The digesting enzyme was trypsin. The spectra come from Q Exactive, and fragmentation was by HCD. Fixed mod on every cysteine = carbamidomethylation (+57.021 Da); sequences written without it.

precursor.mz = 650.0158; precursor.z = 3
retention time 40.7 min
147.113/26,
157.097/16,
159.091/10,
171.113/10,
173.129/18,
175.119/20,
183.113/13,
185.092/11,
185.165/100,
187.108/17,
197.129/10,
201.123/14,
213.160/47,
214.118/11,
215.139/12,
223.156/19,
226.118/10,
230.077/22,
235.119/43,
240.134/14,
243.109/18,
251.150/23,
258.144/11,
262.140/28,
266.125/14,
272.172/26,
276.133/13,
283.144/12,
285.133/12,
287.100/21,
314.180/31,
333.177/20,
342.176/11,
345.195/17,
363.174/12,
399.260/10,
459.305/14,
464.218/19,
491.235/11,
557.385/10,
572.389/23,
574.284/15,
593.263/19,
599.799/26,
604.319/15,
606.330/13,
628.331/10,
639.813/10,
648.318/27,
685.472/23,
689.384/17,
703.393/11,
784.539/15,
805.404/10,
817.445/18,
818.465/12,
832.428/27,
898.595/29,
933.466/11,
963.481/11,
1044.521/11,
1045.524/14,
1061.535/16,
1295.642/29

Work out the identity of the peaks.
147.113 y1
185.165 a2
213.160 b2
214.118 int GGV
243.109 int GAGG
262.140 y2
333.177 y3
464.218 y4
491.235 int PHQQ
593.263 y5
599.799 y10²⁺
604.319 int PHQQL
639.813 y11-NH3²⁺
648.318 y11²⁺
703.393 int PHQQLV
805.404 y7
933.466 y8
1061.535 y9
1295.642 y11

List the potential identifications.
#1 VLVGAGGVPHQQLVEMADK (99%)